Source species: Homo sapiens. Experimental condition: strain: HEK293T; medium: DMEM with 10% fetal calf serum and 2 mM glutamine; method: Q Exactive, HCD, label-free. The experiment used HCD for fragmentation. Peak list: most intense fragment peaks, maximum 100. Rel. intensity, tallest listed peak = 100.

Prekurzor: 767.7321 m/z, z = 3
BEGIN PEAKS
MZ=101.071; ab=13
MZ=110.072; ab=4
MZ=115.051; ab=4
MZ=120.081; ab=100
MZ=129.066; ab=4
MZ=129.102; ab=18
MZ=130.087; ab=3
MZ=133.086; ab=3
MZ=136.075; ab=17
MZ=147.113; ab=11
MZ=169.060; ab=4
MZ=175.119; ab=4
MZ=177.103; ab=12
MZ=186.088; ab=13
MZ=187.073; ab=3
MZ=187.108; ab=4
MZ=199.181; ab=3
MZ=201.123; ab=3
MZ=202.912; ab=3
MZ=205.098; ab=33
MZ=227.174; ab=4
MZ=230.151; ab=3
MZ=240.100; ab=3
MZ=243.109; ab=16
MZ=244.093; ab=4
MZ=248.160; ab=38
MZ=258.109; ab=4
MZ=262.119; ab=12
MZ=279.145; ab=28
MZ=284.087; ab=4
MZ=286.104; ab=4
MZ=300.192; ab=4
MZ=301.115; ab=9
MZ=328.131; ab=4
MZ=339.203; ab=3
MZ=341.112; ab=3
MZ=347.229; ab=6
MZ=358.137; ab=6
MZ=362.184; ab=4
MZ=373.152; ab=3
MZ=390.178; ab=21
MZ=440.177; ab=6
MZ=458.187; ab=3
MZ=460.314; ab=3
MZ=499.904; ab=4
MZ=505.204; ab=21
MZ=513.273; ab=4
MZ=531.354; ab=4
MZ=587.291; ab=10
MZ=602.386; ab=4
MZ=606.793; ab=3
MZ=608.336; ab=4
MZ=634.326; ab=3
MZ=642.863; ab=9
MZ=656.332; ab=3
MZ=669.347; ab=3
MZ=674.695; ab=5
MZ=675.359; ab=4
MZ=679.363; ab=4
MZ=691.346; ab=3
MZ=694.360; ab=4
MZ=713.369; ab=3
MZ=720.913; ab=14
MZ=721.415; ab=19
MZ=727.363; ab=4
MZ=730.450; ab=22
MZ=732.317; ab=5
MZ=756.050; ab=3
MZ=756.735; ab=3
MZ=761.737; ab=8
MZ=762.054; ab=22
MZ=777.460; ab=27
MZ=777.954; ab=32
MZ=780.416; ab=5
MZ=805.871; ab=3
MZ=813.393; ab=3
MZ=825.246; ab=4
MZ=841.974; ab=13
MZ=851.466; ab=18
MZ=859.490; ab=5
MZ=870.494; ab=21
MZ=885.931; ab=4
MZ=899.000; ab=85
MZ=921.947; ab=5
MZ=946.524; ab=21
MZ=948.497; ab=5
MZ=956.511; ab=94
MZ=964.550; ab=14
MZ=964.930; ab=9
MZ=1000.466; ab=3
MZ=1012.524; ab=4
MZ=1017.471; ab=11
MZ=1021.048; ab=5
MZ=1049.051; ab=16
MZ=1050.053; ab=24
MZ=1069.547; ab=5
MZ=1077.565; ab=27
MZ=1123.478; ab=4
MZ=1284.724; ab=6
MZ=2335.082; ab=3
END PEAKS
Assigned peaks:
Q immonium: 101.071
internal-GG: 115.051
F immonium: 120.081
internal-GA: 129.066
y1-H2O: 129.102
y1-NH3: 130.087
y1: 147.113
internal-GE-H2O: 169.060
a2: 177.103
internal-GQ: 186.088
internal-GE: 187.073
internal-VT: 201.123
b2: 205.098
y2-H2O: 230.151
internal-EGA-H2O: 240.100
internal-GGQ: 243.109
internal-QD: 244.093
y2: 248.160
internal-EGA: 258.109
b3: 262.119
internal-GQD: 301.115
internal-PLQ: 339.203
y3: 347.229
internal-GGQD: 358.137
a4: 362.184
b4-NH3: 373.152
b4: 390.178
y4: 460.314
b5: 505.204
y5: 531.354
y6: 602.386
y13^2+: 642.863
y14^2+: 720.913
y14^2+ isotope: 721.415
y8: 730.450
parent-H2O^3+: 761.737
parent-NH3^3+: 762.054
y15^2+: 777.460
y16^2+: 841.974
y9: 859.490
y17^2+: 870.494
b18^2+: 885.931
y18^2+: 899.000
y10: 946.524
y19^2+: 956.511
b10: 1017.471
y21^2+: 1049.051
y22^2+: 1077.565
y13: 1284.724
Rank 1: FGGQDGGELRPLQSEGAAALVTK
Estimated confidence: very strong
Mods: none
Elemental formula: C99H161N29O34
Matched intensity: 72%
Bonds covered: 19 of 22
From protein: Prolyl hydroxylase EGLN2 (EGLN2, Q96KS0)
Species: Homo sapiens
Neutral mass: 2300.174 Da
Stretches of unproven order: P11-Q13, G16-A17